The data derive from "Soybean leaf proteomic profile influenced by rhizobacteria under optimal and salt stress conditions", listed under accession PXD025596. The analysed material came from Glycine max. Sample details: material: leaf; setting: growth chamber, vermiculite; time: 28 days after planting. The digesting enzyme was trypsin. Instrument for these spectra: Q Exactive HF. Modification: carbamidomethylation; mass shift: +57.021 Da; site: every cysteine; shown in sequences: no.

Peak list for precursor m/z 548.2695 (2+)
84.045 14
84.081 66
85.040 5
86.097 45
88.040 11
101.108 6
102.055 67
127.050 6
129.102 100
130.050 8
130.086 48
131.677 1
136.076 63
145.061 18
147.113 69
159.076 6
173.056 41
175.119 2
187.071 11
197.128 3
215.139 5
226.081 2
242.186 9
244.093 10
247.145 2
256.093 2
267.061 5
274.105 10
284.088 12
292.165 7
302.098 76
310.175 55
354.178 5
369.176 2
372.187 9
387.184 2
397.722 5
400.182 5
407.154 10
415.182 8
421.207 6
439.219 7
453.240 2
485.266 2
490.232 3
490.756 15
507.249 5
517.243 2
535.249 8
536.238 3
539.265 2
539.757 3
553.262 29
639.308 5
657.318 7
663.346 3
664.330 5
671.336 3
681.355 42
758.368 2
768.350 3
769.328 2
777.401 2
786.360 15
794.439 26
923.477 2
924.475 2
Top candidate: DGEIKNEYK
Match confidence: firm, 99%
Mass error: +0.0 ppm
Bond coverage: 8 of 8
Fragment matches:
84.05: immonium E-H2O
84.08: immonium K-NH3
86.10: immonium L/I
88.04: a1
101.11: immonium K
102.06: immonium E
129.10: y1-H2O
130.09: y1-NH3
136.08: immonium Y
145.06: a2
147.11: y1
159.08: int(GE-CO)
173.06: b2
187.07: int(GE)
226.08: int(NE-H2O)
242.19: int(IK)
244.09: int(NE)
274.11: a3
284.09: b3-H2O
292.17: y2-H2O
302.10: b3
310.18: y2
354.18: int(KNE-H2O)
372.19: int(KNE)
387.18: a4
397.72: y6++
407.15: int(NEY)
415.18: b4
421.21: y3-H2O
439.22: y3
453.24: y7-H2O++
490.76: y8++
535.25: y4-H2O
536.24: y4-NH3
539.27: prec-H2O++
539.76: prec-NH3++
553.26: y4
639.31: b6-H2O
657.32: b6
663.35: y5-H2O
664.33: y5-NH3
681.36: y5
758.37: a7
768.35: b7-H2O
769.33: b7-NH3
786.36: b7
794.44: y6
923.48: y7
924.48: y7 isotope